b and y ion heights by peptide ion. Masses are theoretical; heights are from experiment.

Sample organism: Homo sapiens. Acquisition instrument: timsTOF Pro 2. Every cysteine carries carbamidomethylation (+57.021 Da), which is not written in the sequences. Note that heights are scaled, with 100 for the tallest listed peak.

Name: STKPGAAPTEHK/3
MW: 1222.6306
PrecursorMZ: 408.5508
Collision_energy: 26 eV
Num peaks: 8
413.214 39 y3
414.235 77 b4
514.262 51 y4
542.293 14 b6
611.315 69 y5
613.330 69 b7
810.410 100 y8
907.463 15 y9

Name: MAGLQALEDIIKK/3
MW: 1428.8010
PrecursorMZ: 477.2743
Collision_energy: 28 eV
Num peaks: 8
275.208 100 y2
373.190 47 b4
388.292 15 y3
616.403 95 y5
745.445 61 y6
858.529 37 y7
929.567 13 y8
1057.625 20 y9

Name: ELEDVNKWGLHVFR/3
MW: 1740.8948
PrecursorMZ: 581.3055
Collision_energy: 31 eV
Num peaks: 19
279.661 80 y4++
322.187 60 y2
364.714 59 y6++
372.177 35 b3
421.256 92 y3
457.753 79 y7++
487.203 38 b4
521.801 70 y8++
558.315 74 y4
578.822 100 y9++
628.357 72 y10++
671.399 67 y5
685.870 74 y11++
728.420 80 y6
750.391 13 y12++
806.933 65 y13++
914.500 85 y7
1042.594 51 y8
1156.637 52 y9